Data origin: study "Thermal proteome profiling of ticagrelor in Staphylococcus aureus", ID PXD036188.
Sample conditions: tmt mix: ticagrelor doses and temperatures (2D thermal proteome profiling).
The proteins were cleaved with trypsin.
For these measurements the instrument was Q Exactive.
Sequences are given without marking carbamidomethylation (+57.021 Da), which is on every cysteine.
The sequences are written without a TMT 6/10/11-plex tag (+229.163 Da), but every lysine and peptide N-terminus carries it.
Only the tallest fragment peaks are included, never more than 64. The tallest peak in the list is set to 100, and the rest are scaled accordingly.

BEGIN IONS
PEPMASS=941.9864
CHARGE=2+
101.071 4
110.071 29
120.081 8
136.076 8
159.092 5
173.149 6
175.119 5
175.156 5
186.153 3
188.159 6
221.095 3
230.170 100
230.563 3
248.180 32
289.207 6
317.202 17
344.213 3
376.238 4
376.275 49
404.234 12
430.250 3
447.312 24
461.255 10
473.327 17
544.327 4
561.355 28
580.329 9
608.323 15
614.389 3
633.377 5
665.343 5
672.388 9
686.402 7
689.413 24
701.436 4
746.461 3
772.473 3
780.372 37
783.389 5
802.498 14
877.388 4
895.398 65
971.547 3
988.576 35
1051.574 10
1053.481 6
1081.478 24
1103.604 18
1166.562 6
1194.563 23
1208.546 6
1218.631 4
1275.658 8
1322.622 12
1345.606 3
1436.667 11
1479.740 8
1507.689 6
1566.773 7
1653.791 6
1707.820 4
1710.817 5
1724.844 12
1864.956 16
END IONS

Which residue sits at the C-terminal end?
Lysine, written K.

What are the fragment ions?
101.07 Q immonium | 120.08 F immonium | 159.09 W immonium | 230.17 cleaved tag | 289.21 a1 | 317.20 b1 | 376.24 a2 | 376.28 y1 | 404.23 b2 | 447.31 y2 | 461.26 b3 | 544.33 y3-NH3 | 561.36 y3 | 580.33 a4 | 608.32 b4 | 665.34 b5 | 672.39 y4-NH3 | 689.41 y4 | 780.37 b6 | 802.50 y5 | 877.39 b7-H2O | 895.40 b7 | 971.55 y6-NH3 | 988.58 y6 | 1053.48 a8 | 1081.48 b8 | 1103.60 y7 | 1166.56 a9 | 1194.56 b9 | 1218.63 y8 | 1275.66 y9 | 1322.62 b10 | 1436.67 b11 | 1479.74 y11 | 1507.69 b12 | 1566.77 y12

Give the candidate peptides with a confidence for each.
SSGFGDDWLQNAK (99%)

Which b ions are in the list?
b1, b2, b3, b4, b5, b6, b7, b8, b9, b10, b11 and b12.

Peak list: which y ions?
y1, y2, y3, y4, y5, y6, y7, y8, y9, y11 and y12.